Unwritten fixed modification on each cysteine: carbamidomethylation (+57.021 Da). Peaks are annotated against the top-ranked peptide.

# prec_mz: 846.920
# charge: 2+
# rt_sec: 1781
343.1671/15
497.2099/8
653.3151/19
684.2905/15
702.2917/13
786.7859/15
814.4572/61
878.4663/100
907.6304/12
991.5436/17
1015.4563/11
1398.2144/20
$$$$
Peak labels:
653.3151 → y5
878.4663 → y7
991.5436 → y8
343.1671 → b3
702.2917 → b6
684.2905 → b6-H2O
Putative IDs: {"NDLEETLPKPYM[Oxidation]AR": 0.90}
Intensity explained: 58%
Bonds covered: 4 of 13
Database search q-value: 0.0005
Protein match: Probable peroxygenase 3 (PXG3, O22788)
Organism: Arabidopsis thaliana
Observed mass: 1691.825 Da
Residues whose order the peaks leave open: N1-L3, E4-T6, P8-K9, P10-R14

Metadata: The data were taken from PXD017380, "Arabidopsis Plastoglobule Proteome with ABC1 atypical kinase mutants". Organism of origin: Arabidopsis thaliana. Sample conditions: strain: Col-0; time: 2.5 weeks growth; medium: soil, 16 hour photoperiod. The peptides come from proteins digested with trypsin. Spectrometer: Q Exactive.